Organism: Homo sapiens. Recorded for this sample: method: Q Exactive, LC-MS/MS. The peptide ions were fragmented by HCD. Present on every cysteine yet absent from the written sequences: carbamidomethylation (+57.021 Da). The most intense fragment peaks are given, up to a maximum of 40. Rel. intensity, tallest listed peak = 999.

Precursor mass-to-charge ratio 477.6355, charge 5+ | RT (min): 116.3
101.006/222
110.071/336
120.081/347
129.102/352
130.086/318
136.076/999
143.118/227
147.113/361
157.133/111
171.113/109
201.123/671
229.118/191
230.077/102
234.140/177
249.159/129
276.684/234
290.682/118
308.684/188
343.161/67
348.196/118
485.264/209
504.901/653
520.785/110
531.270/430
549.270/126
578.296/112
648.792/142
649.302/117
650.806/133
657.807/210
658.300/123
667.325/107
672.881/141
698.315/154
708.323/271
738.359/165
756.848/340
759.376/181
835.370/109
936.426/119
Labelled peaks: 147.113: y1 +K | 698.315: y6 | 835.370: y7 +H | 936.426: y8 +T | 650.806: y12^2+ | 708.323: y13^2+ +D | 756.848: y14^2+ +P | 504.901: y14^3+ | 531.270: b5 | 759.376: b7 +LD | 485.264: b9^2+ +LP | 129.102: y1-H2O | 130.086: y1-NH3 | 229.118: b4-NH3^2+ | 143.118: GL-CO internal | 171.113: GL internal | 230.077: DGG internal | 110.071: imm(H) | 120.081: imm(F)
ID: GRIM[+15.9949]GLDLPDGGHLTHGFMTDK (0.90)
Mods: oxidation on M4; Elemental formula: C102H162N30O32S2; Calculated monoisotopic mass: 2383.1413 Da; Precursor mass error: -0.1 ppm; Intensity explained: 53%; Protein: Serine hydroxymethyltransferase, cytosolic (SHMT1, P34896); Species: Homo sapiens; Residues whose order the peaks leave open: G1-G5, L6-D7, G11-L14, G17-D21